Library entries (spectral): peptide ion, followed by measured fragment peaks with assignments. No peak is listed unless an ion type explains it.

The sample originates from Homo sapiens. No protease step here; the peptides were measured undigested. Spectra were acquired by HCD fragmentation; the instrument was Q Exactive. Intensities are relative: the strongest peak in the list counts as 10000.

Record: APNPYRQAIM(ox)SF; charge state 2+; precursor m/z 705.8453
166.086|2679 y1
169.097|2832 b2
184.108|813 internal PN-CO
207.079|604 internal M(ox)S-CO
212.103|4214 internal PN
235.075|2775 internal M(ox)S
235.107|1117 y2-H2O
253.118|4486 y2
261.126|988 internal IM(ox)
266.113|1171 b3-NH3
283.140|1981 b3
336.155|618 y3-CH4SO
382.143|1922 y3-H2O
400.153|3107 y3
414.210|553 b7²⁺
449.730|1996 b8²⁺
506.271|1775 b9²⁺
532.778|556 y9-CH4SO²⁺
564.779|2128 y9²⁺
579.789|2795 b10²⁺
614.298|593 b11-H2O²⁺
638.326|631 y11-CH4SO²⁺
670.323|1716 y11²⁺
673.845|1520 p-CH4SO²⁺
697.330|636 p-NH3²⁺
699.357|869 b6
729.405|656 internal PYRQAI
827.417|1226 b7
868.433|852 y7
870.458|1110 a8
898.452|3408 b8
983.542|2859 a9
1011.536|7449 b9
1031.496|920 y8
1064.550|4006 y9-CH4SO
1094.576|1008 b10-CH4SO
1110.542|666 y9-H2O
1128.549|10000 y9
1158.572|2434 b10
1178.591|1889 y10-CH4SO
1242.592|3886 y10
How sure: 99%

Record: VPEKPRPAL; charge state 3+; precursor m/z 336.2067
112.087|722 imm. R-NH3
132.102|1988 y1
300.192|844 y3
303.183|2394 y8³⁺
341.223|853 y6²⁺
355.196|668 internal PEK
396.738|764 y7-H2O²⁺
405.745|611 y7²⁺
553.345|10000 y5
681.440|5362 y6
810.483|5063 y7
How sure: 99%

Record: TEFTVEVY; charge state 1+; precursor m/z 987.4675
120.081|1149 imm. F
173.128|936 internal TV-CO
182.081|1196 y1
183.113|734 internal TV-H2O
201.123|2588 internal TV
203.102|1033 a2
221.128|605 internal FT-CO
229.118|3171 internal VE
231.098|7329 b2
231.113|1229 internal FT-H2O
249.123|1888 internal FT
277.118|618 internal EF
281.149|1268 y2
328.186|1272 internal VEV
348.192|565 internal FTV
378.165|5449 b3
429.234|1450 internal TVEV
461.202|10000 b4-H2O
477.234|3032 internal EFTV
479.213|4802 b4
550.286|1425 a5
560.270|6860 b5-H2O
578.281|2512 b5
679.329|781 a6
689.313|5723 b6-H2O
707.323|3718 b6
788.381|1740 b7-H2O
806.391|877 b7
How sure: 99%